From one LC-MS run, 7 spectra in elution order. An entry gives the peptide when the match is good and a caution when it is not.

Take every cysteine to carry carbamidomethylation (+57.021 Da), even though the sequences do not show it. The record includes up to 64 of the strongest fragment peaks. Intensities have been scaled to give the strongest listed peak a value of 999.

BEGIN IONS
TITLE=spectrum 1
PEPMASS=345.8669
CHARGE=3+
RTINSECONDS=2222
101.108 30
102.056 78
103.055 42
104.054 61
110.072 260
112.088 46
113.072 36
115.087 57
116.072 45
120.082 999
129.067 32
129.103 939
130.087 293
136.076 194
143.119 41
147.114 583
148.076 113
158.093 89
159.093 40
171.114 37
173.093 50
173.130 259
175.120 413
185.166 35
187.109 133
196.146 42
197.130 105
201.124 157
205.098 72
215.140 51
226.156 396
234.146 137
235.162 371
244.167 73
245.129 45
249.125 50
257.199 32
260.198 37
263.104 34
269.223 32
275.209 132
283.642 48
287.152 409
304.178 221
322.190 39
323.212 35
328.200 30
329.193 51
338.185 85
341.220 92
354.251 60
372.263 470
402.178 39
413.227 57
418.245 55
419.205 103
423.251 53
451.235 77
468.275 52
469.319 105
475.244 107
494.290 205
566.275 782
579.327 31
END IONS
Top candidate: FRFDPPKK with an M+1 precursor
Confidence: very high
Modifications: none
Chemical formula: C50H75N13O11
Intensity explained: 62%
Bond coverage: 5 of 7
Fragment assignments:
101.108,imm. K
112.088,imm. R-17
120.082,imm. F
129.103,y1-18
130.087,y1-17
147.114,y1
226.156,int. PK
235.162,y4^2
257.199,y2-18
263.104,int. FD
275.209,y2
283.642,b4^2
287.152,b2-17
304.178,b2
323.212,int. PPK
354.251,y3-18
372.263,y3
419.205,int. RFD
423.251,a3
469.319,y4
566.275,b4

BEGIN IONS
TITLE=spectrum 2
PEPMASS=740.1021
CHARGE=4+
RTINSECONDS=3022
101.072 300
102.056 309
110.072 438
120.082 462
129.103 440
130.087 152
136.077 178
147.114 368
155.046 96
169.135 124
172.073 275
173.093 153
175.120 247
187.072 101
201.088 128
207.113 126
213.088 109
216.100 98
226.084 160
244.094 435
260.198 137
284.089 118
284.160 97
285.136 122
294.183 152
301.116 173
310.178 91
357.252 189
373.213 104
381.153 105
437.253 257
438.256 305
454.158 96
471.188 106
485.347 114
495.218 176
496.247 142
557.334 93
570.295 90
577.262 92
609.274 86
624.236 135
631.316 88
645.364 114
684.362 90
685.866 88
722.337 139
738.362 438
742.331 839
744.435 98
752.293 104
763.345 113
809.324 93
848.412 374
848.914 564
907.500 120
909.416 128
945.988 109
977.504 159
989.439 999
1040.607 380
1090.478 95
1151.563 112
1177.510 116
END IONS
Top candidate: NEHNEQGEQNENNEHIPTLEDKPLK with an M+1 precursor
Confidence: high
Modifications: none
Chemical formula: C122H190N38O48
Intensity explained: 32%
Bond coverage: 11 of 24
Fragment assignments:
101.072,imm. Q
102.056,imm. E
110.072,imm. H
129.103,y1-18
130.087,y1-17
147.114,y1
216.100,a2
226.084,b2-18
244.094,b2
260.198,y2
357.252,y3
381.153,b3
485.347,y4
624.236,b5
684.362,int. PTLEDK
752.293,b6
809.324,b7
945.988,y16^2
1040.607,y9

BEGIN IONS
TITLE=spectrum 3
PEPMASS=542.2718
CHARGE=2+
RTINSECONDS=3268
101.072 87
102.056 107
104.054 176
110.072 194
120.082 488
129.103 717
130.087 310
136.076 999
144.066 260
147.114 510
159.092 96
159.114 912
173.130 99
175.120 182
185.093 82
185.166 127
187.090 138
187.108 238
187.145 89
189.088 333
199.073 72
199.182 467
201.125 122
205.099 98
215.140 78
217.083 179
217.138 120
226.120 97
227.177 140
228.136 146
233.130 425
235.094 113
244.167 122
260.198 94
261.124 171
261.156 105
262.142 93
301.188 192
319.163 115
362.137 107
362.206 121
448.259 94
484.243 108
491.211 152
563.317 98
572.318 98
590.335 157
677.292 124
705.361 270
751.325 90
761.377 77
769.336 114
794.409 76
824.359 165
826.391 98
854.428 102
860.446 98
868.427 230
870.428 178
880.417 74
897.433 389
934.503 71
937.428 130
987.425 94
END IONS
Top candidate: SVANDLSLDK with a sodium ion in place of a proton (+21.982 Da); the site is not settled
Confidence: low
Fragment assignments:
129.103,y1-18
130.087,y1-17
147.114,y1
159.114,a2
187.108,b2
262.142,y2
826.391,y7
897.433,y8
937.428,b9

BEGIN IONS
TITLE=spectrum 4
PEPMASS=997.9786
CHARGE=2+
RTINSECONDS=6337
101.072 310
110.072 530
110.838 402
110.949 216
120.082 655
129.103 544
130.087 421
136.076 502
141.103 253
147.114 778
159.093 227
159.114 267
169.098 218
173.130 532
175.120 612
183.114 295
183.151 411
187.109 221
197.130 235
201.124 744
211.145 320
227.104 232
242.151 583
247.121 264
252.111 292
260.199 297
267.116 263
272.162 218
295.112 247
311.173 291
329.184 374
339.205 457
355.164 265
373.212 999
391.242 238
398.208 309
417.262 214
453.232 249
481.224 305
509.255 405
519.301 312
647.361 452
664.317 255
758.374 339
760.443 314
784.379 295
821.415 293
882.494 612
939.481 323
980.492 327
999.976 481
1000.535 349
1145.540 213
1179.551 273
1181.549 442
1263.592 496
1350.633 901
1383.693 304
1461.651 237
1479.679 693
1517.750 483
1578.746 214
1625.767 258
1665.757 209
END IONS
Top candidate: GALSSVESGSDDEIQQMIK with an M+1 precursor
Confidence: very high
Modifications: none
Chemical formula: C81H136N22O34S
Intensity explained: 34%
Bond coverage: 12 of 18
Fragment assignments:
101.072,a2
129.103,y1-18
130.087,y1-17
147.114,y1
242.151,b3
260.199,y2
272.162,int. ALS
311.173,b4-18
329.184,b4
391.242,y3
398.208,b5-18
519.301,y4
647.361,y5
760.443,y6
1263.592,y11
1350.633,y12
1461.651,y13-18
1479.679,y13
1578.746,y14
1665.757,y15

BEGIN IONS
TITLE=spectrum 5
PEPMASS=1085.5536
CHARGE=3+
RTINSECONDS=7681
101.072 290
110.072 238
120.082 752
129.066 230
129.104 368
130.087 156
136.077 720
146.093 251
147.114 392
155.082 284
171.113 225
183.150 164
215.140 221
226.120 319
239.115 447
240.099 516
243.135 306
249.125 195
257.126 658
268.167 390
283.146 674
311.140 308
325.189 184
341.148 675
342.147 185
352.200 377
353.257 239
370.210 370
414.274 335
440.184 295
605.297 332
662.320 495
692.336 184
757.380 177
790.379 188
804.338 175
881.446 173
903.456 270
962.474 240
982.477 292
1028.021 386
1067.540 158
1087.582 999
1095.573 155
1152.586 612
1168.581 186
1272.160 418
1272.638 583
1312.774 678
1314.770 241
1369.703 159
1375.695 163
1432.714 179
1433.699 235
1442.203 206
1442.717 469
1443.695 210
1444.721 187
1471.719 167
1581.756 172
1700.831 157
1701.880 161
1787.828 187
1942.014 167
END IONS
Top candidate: QQLPQDPLNQGTSYLHGEIMVIQGPTMEK with an M+2 precursor
Confidence: moderate
Other contenders: QQLPQDPLN[Deamidated]QGTSYLHGEIMVIQGPTMEK with an M+1 precursor (very low)
Fragment assignments under the best match:
101.072,a1
110.072,imm. H
129.104,y1-18
130.087,y1-17
136.077,imm. Y
147.114,y1
239.115,b2-18
240.099,b2-17
257.126,b2
325.189,int. PLN
341.148,int. PQD
352.200,b3-18
370.210,b3
605.297,y5
662.320,y6
692.336,b6-18
790.379,y7
903.456,y8
1272.160,y23^2
1375.695,y12
1432.714,y13
1433.699,y26-17^2
1442.203,y26^2
1442.717,y26^2 M+1

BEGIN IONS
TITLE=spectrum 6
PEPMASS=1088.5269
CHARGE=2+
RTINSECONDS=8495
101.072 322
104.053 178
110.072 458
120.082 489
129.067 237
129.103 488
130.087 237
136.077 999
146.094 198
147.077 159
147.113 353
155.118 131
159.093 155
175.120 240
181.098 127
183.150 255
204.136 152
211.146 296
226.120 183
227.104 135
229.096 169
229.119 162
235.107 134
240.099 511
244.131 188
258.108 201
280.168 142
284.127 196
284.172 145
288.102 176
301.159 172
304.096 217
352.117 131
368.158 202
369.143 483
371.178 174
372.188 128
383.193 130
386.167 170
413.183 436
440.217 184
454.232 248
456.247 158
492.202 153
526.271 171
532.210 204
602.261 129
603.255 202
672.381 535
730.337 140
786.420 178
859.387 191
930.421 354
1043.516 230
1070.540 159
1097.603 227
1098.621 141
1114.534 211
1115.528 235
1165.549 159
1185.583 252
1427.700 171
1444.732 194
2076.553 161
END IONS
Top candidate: QQEYAQELAAIAEFESYGK with an M+1 precursor
Confidence: very high
Modifications: none
Chemical formula: C97H143N23O34
Intensity explained: 46%
Bond coverage: 11 of 18
Fragment assignments:
101.072,a1
120.082,imm. F
129.103,y1-18
130.087,y1-17
136.077,imm. Y
147.113,y1
204.136,y2
235.107,int. YA
240.099,b2-17
258.108,int. QE
368.158,b3-18
369.143,b3-17
386.167,b3
454.232,y4
532.210,b4-17
602.261,b5-18
730.337,y6
859.387,y7
930.421,y8
1043.516,y9
1114.534,y10
1185.583,y11
1427.700,y13

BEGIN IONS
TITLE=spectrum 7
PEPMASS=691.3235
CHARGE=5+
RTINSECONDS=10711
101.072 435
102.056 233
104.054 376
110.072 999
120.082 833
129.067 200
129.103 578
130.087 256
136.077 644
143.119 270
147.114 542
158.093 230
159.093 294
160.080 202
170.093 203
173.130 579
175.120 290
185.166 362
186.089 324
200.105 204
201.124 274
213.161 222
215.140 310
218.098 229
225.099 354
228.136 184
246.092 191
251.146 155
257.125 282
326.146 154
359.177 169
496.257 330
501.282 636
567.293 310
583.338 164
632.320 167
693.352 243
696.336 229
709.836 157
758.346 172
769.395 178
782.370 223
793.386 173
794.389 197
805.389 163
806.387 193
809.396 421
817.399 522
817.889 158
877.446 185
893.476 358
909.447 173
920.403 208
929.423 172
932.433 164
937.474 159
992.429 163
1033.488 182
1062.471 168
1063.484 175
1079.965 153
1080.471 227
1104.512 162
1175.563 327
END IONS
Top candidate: SHTVAAQGGIN[Deamidated]AALGNMHADDWHWHFYDTVK with an M+2 precursor
Confidence: low
Other contenders: SHTVAAQGGINAALGN[Deamidated]MHADDWHWHFYDTVK with an M+2 precursor (very low); SHTVAAQ[Deamidated]GGINAALGNMHADDWHWHFYDTVK with an M+2 precursor (very low); SHTVAAQGGINAALGNMHADDWHWHFYDTVK with an M+3 precursor (very low)
Fragment assignments under the best match:
101.072,imm. Q
104.054,imm. M
110.072,imm. H
120.082,imm. F
129.103,y1-18
130.087,y1-17
136.077,imm. Y
147.114,y1
159.093,imm. W
225.099,b2
228.136,int. GGI
257.125,int. AQG
326.146,b3
496.257,b5
567.293,b6
709.836,y10^2
758.346,y11-18^2
809.396,b9
909.447,y7
920.403,y14-17^2
1079.965,y17^2
1080.471,y17^2 M+1

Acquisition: The material is from Candida albicans. Sample details: material: isolated mitochondria; extract: FASP trypsin digest. Proteins were cut into peptides with trypsin. Peptides were fragmented with HCD and the spectra were recorded on LTQ Orbitrap Elite.